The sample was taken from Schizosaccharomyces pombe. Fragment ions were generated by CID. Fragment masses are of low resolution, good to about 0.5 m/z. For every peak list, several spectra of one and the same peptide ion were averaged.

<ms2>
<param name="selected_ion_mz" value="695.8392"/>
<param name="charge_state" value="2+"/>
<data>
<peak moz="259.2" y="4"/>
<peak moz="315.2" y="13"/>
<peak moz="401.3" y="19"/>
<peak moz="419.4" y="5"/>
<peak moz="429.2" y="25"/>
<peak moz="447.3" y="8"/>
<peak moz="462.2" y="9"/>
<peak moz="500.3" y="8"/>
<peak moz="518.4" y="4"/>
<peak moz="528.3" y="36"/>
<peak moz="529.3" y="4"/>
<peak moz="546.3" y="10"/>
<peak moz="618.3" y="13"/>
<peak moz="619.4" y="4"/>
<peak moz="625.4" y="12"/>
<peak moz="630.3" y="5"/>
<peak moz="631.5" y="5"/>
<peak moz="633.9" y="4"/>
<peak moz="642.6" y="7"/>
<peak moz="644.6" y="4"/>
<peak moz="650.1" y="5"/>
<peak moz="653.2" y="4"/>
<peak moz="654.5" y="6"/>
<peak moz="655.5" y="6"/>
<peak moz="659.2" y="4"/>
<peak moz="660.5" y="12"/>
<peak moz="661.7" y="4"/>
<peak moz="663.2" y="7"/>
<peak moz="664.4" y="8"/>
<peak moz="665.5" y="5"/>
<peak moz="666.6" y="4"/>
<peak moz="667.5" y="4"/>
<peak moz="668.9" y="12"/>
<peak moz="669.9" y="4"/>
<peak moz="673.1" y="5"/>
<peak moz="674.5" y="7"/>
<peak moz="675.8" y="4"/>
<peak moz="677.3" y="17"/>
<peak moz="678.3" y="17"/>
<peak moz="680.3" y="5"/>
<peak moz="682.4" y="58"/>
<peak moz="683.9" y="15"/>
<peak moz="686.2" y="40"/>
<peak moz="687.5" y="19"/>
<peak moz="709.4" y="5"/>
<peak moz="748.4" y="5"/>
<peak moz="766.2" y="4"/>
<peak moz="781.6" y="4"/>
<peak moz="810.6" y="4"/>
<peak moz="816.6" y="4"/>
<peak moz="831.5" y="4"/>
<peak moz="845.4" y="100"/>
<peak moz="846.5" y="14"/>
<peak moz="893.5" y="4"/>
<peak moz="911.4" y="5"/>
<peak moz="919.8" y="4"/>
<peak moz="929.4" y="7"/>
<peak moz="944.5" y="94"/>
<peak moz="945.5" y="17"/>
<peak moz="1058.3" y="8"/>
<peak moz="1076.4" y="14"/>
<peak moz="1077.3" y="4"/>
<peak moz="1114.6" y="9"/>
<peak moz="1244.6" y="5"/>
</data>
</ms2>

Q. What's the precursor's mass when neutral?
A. The neutral mass is 1389.664 Da, from (m/z − 1.00728) × 2.

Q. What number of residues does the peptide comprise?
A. Peptide length = 12 residues.

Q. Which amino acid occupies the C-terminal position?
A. Lysine, symbol K.

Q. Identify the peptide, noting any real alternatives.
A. EFGIVYGYM[+15.9949]PAK
Chance of being right: 99%

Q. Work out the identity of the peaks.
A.
259.2,b2-H2O
315.2,y3
429.2,b4-H2O
447.3,b4
462.2,y4
518.4,a5
528.3,b5-H2O
546.3,b5
625.4,y5
631.5,y11^2
682.4,y6
709.4,b6
748.4,b7-H2O
845.4,y7
846.5,y7 M+1
911.4,b8-H2O
929.4,b8
944.5,y8
945.5,y8 M+1
1076.4,b9
1077.3,b9 M+1
1114.6,y10

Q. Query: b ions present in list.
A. b4, b5, b6, b8 and b9.

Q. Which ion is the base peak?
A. The peak at m/z 845.4 is y7: the last 7 residues (YGYMPAK), charge 1+.

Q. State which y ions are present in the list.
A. y3, y4, y5, y6, y7, y8, y10 and y11.